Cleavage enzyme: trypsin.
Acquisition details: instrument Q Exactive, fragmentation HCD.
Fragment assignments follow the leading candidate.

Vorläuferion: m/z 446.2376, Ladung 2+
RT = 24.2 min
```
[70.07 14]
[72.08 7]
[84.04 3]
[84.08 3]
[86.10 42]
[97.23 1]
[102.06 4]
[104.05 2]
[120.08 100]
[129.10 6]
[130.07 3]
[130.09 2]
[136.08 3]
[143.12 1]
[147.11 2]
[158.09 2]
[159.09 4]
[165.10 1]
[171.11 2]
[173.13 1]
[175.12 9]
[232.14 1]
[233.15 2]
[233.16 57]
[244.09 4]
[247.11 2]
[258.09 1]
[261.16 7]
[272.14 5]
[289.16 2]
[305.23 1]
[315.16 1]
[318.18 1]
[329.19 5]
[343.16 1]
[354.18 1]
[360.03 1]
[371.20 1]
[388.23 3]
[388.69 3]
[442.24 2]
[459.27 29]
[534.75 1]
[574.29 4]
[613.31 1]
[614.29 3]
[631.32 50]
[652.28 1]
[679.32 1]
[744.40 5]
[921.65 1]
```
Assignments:
ion	m/z
y1	175.12
y2	289.16
y3	388.23
y4	459.27
y5	574.29
y6	631.32
y7	744.40
b2	261.16
b3	318.18
y1-17	158.09
y2-17	272.14
y3-17	371.20
y4-17	442.24
y6-18	613.31
y6-17	614.29
a2	233.16
int(LG-28)	143.12
int(LG)	171.11
int(GDA)	244.09
int(GDAV)	343.16
V immonium	72.08
L/I immonium	86.10
F immonium	120.08
Possible identities:
  FLGDAVNR (0.99)
Mods: none
Monoisotopic mass: 890.4610 Da
Precursor error: -0.4 ppm
Observed mass: 890.461 Da
Residues whose order the peaks leave open: none